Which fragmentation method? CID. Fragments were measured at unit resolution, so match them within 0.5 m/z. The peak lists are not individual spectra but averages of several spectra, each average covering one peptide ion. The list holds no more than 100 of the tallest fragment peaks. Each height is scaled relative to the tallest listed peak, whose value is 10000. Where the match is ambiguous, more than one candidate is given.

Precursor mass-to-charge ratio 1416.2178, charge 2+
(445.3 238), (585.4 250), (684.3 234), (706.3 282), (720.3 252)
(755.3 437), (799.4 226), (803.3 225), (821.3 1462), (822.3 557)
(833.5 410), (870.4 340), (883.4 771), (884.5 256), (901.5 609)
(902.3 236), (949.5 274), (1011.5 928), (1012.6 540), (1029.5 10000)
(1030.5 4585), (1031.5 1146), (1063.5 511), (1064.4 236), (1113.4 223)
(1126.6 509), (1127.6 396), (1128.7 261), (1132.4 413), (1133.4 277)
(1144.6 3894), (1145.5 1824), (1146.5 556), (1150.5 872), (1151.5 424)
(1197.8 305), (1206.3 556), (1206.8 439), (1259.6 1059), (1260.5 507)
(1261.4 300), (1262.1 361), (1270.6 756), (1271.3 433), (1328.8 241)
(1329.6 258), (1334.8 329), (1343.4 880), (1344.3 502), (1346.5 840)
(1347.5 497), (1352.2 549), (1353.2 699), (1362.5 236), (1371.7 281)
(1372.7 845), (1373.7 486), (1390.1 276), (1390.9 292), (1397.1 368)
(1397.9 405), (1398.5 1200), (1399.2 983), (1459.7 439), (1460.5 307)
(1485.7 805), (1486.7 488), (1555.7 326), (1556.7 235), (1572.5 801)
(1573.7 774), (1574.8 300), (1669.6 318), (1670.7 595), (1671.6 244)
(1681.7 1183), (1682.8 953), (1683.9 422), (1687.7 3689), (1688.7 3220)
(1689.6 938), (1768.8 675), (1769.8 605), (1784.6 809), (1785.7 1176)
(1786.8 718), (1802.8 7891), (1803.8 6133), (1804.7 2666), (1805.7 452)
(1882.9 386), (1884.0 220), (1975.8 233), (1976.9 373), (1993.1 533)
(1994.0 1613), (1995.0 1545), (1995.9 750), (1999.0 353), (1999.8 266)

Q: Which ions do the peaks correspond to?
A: y4 = 445.3, b5 = 706.3, y6 = 720.3, b6-H2O = 803.3, b6 = 821.3, b6 13C = 822.3, y7 = 833.5, b7 = 949.5, y9-H2O = 1011.5, y9-H2O 13C = 1012.6, y9 = 1029.5, y9 13C = 1030.5, y10-H2O = 1126.6, b9-H2O = 1132.4, y10 = 1144.6, y10 13C = 1145.5, b9 = 1150.5, b9 13C = 1151.5, y11 = 1259.6, y11 13C = 1260.5, b11-NH3 = 1329.6, b23++ = 1343.4, b11 = 1346.5, b11 13C = 1347.5, y12 = 1372.7, y12 13C = 1373.7, b12 = 1459.7, b12 13C = 1460.5, y13 = 1485.7, y13 13C = 1486.7, b13-NH3 = 1555.7, b13-NH3 13C = 1556.7, b14-NH3 = 1670.7, b14-NH3 13C = 1671.6, y15 = 1681.7, y15 13C = 1682.8, b14 = 1687.7, b14 13C = 1688.7, y16 = 1768.8, y16 13C = 1769.8, b15-NH3 = 1785.7, b15-NH3 13C = 1786.8, b15 = 1802.8, b15 13C = 1803.8, y18-NH3 = 1994.0, y18-NH3 13C = 1995.0, b17 = 1999.0, b17 13C = 1999.8

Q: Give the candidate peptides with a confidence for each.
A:
#1 YKEWVDQNSPVLLDDPVLC[+57.0215]DVAKK (99%)

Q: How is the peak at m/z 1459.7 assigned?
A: The peak at m/z 1459.7 is assigned to b12, which represents the first 12 residues (YKEWVDQNSPVL), charge 1+.

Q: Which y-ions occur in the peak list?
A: y4, y6, y7, y9, y10, y11, y12, y13, y15 and y16.

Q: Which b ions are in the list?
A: b5, b6, b7, b9, b11, b12, b14, b15, b17 and b23.

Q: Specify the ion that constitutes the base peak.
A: That's y9 at m/z 1029.5, in other words the last 9 residues (PVLCDVAKK), charge 1+.